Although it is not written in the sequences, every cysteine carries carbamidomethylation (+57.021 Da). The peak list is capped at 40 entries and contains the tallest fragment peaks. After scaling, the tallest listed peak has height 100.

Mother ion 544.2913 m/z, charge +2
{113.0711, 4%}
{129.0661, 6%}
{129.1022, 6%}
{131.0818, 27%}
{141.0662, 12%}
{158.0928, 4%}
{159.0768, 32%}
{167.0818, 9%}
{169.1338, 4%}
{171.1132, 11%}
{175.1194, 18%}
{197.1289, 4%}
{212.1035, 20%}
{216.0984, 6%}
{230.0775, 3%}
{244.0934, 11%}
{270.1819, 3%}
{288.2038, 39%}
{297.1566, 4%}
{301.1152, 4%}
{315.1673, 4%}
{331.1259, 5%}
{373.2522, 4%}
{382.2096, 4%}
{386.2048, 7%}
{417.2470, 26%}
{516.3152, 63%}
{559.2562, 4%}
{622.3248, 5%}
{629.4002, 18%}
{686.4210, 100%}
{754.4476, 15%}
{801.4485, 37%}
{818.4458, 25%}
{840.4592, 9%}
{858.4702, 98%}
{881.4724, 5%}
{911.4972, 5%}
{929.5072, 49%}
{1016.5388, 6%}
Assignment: ASAGDGLVELR (99%)
Mods: none
Chemical formula: C45H78N14O17
Share of listed intensity explained: 86%
Cleavages seen: 10 of 10
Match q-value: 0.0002
Organism: Caenorhabditis elegans
Termini: one end was not made by the enzyme
Stretches of unproven order: none
Matched peaks: 129.0661 (internal-AG); 131.0818 (a2); 141.0662 (b2-H2O); 158.0928 (y1-NH3); 159.0768 (b2); 171.1132 (internal-GL); 175.1194 (y1); 212.1035 (b3-H2O); 216.0984 (internal-SAG); 230.0775 (internal-GDG); 244.0934 (internal-AGD); 270.1819 (internal-GLV); 288.2038 (y2); 301.1152 (internal-AGDG); 331.1259 (internal-SAGD); 417.2470 (y3); 516.3152 (y4); 629.4002 (y5); 686.4210 (y6); 801.4485 (y7); 840.4592 (y8-H2O); 858.4702 (y8); 911.4972 (y9-H2O); 929.5072 (y9); 1016.5388 (y10)

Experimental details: Sample species: Caenorhabditis elegans. The sample: strain: syp-4::ha(ie29); gfp::cosa-1(meIs8); genotype: HA-tagged SYP-4, GFP-tagged COSA-1; material: meiotic nuclei from germline; time: young adult (48 hours after L1); medium: peptone-enriched nematode growth medium with E. coli OP50; treatment: bait: anti-HA antibody (SYP-4::HA); extract: anti-HA immunoprecipitation, in-gel digestion. Proteins were proteolysed with chymotrypsin.